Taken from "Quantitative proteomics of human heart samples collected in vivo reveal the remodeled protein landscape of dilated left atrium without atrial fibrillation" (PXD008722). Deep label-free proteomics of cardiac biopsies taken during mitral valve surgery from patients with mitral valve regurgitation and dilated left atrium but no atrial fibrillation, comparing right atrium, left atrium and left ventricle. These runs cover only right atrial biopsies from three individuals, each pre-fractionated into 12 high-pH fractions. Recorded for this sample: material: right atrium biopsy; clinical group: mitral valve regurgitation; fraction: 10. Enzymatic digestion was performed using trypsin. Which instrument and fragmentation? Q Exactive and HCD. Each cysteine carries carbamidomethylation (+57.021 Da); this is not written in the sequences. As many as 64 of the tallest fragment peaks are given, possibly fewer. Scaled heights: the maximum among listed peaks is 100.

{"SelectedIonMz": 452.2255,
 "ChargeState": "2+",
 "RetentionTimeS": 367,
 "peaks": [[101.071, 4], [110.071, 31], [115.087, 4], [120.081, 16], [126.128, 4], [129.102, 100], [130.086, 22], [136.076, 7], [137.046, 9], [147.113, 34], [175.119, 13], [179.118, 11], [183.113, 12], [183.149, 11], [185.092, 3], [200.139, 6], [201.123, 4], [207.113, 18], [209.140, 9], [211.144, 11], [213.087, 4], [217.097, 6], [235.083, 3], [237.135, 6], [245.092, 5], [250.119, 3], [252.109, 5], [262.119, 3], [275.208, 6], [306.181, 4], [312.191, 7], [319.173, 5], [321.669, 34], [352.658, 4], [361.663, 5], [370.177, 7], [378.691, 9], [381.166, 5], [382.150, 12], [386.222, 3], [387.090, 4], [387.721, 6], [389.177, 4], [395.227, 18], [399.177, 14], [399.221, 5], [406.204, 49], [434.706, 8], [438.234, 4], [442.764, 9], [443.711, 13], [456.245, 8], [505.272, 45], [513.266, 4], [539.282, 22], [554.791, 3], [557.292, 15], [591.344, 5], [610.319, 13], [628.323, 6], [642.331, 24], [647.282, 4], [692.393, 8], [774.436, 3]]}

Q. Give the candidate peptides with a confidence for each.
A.
1) FNHVSGSR [99%]

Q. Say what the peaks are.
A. 175.119 is y1 | 319.173 is y3 | 406.204 is y4 | 505.272 is y5 | 642.331 is y6 | 321.669 is y6(2+) | 378.691 is y7(2+) | 262.119 is b2 | 399.177 is b3 | 389.177 is y4-17 | 370.177 is y7-17(2+) | 245.092 is b2-17 | 381.166 is b3-18 | 382.150 is b3-17 | 443.711 is p-17(2+) | 110.071 is imm(H) | 120.081 is imm(F)